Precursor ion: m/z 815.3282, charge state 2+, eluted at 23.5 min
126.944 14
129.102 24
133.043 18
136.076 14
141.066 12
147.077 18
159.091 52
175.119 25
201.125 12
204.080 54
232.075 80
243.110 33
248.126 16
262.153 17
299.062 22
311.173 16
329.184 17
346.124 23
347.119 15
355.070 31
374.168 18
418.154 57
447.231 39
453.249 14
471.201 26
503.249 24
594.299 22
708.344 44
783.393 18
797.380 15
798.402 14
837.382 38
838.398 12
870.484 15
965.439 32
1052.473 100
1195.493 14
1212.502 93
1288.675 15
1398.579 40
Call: C(cam)AWC(cam)SQENFGQSR 99%
Modified residues: carbamidomethylation on C1 and carbamidomethylation on C4
Intensity explained: 62%
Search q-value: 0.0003
Order taken from the database: C1-A2, G10-Q11
Peaks accounted for:
- 175.119: y1 +R
- 262.153: y2 +S
- 447.231: y4 +GQ
- 594.299: y5 +F
- 708.344: y6 +N
- 837.382: y7 +E
- 965.439: y8 +Q
- 1052.473: y9 +S
- 1212.502: y10 +C(cam)
- 1398.579: y11 +W
- 232.075: b2 +C(cam)A
- 418.154: b3 +W
- 133.043: a1
- 204.080: a2
- 347.119: WC(cam) internal
- 159.091: imm(W)

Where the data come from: Peptides were produced with trypsin as the protease. Spectra were acquired by HCD fragmentation.